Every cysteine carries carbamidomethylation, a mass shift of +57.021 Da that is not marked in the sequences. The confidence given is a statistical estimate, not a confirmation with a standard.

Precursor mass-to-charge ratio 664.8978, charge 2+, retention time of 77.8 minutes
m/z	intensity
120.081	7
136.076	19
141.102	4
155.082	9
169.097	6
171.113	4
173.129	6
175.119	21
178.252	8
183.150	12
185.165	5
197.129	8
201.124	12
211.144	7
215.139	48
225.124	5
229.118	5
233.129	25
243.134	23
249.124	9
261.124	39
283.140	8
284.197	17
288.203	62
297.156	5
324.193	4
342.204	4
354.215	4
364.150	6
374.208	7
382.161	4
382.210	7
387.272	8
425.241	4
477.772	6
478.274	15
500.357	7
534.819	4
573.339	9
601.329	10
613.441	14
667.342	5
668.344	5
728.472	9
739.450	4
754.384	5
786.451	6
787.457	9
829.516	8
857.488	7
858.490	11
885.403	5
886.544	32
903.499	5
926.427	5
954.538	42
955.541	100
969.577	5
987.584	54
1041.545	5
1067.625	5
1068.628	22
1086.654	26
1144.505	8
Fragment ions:
| m/z | ion |
|---|---|
| 175.119 | y1 +R |
| 387.272 | y3 +IV |
| 500.357 | y4 +I |
| 613.441 | y5 +L |
| 728.472 | y6 +D |
| 829.516 | y7 +T |
| 886.544 | y8 +G |
| 987.584 | y9 +T |
| 1086.654 | y10 +V |
| 243.134 | b2 +EI |
| 342.204 | b3 +V |
| 969.577 | y9-H2O |
| 225.124 | b2-H2O |
| 324.193 | b3-H2O |
| 425.241 | b4-H2O |
| 215.139 | a2 |
Proposed sequence: EIVTGTDLIIVR
Reliability: 90%
Competing matches: n/a
Mods: none
Chemical formula: C59H105N15O19
Calculated mass: 1327.7711 Da
Mass error: +7.5 ppm
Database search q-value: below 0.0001
Residues whose order the peaks leave open: E1-I2, I10-V11
Probable co-eluting peptide: YPLPANVVADIR (2+), giving b2 261.124, y2 288.203, b3 374.208, y5 573.339, y7 786.451, y8 857.488, y9 954.538, y10 1067.625

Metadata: The sample was sourced from Moorella thermoacetica ATCC 39073. Conditions of this sample: strain: ATCC 39073. Proteins were proteolysed with trypsin. Fragment spectra were generated by HCD and measured on Orbitrap Fusion Lumos.